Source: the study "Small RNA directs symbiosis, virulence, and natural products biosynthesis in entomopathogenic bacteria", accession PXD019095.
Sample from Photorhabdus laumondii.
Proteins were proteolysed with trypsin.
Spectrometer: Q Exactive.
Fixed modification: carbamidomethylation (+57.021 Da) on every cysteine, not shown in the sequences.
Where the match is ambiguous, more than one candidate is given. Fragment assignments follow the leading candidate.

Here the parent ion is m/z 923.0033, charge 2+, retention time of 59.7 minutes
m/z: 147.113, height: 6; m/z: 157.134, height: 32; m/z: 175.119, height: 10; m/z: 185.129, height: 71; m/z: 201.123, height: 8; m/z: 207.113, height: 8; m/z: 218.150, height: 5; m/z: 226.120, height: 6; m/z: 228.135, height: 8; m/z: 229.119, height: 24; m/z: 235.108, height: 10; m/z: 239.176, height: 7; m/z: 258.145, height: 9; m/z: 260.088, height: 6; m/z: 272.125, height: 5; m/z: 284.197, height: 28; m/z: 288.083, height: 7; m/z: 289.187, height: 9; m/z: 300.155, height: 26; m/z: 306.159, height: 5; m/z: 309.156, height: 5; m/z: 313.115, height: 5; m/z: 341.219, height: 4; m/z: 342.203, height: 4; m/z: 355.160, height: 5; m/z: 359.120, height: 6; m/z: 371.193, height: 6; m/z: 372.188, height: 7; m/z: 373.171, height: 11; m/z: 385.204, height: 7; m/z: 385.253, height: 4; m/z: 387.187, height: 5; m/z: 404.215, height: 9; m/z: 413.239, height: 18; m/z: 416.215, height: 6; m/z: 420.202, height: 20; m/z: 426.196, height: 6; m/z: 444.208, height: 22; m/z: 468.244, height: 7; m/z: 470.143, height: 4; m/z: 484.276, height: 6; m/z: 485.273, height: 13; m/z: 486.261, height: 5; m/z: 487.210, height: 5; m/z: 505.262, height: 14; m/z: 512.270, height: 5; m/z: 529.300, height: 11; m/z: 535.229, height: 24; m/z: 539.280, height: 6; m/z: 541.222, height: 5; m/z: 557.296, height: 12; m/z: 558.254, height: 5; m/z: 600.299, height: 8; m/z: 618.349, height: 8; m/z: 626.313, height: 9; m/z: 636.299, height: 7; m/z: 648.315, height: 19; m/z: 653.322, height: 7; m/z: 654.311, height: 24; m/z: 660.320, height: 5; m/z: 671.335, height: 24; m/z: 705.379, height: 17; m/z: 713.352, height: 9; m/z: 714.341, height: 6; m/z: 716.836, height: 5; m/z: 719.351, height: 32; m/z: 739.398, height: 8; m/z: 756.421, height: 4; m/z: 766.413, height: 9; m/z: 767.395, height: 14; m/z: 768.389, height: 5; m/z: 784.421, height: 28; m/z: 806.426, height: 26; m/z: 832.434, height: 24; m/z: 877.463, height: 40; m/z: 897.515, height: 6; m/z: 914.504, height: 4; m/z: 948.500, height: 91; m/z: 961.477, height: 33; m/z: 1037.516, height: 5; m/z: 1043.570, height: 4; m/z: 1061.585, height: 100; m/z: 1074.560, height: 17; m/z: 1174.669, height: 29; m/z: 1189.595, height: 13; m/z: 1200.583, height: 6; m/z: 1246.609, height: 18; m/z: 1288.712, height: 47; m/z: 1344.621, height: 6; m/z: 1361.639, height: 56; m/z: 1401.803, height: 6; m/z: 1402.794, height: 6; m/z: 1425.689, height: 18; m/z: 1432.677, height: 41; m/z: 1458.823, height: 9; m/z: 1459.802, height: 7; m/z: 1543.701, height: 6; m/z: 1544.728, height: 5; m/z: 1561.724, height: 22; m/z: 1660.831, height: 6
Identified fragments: y1+ (147.11) | y2+ (218.15) | y3+ (289.19) | y4+ (404.22) | y5+ (505.26) | y6+ (618.35) | y7+ (705.38) | y8+ (806.43) | y9+ (877.46) | y10+ (948.50) | y11+ (1061.59) | y12+ (1174.67) | y13+ (1288.71) | y14+ (1401.80) | y15+ (1458.82) | b2+ (185.13) | b3+ (300.16) | b4+ (387.19) | b5+ (444.21) | b6+ (557.30) | b7+ (671.34) | b8+ (784.42) | y2-NH3+ (201.12) | y11-H2O+ (1043.57) | b5-H2O+ (426.20) | b6-H2O+ (539.28) | b7-H2O+ (653.32) | b7-NH3+ (654.31) | b8-H2O+ (766.41) | b8-NH3+ (767.40) | a2+ (157.13) | a5+ (416.22) | a6+ (529.30) | a8+ (756.42) | int(LN) (228.14) | int(SGL) (258.15) | int(DSG) (260.09) | int(LNI) (341.22) | int(SGLN) (372.19) | int(DSGL) (373.17) | b8-NH3+ 13C (768.39) | y14+ 13C (1402.79)
Candidate sequences: {"LADSGLNIIAATSLTDAAK": "99%"}
PTMs: none
Error: +1.6 ppm
Matched intensity: 54%
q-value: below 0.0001
Source protein: Succinate--CoA ligase [ADP-forming] subunit beta (sucC, Q7N6V5)
Location: 361-379
Precursor neutral mass: 1843.992 Da
Order not fixed by the main ion series: L1-A2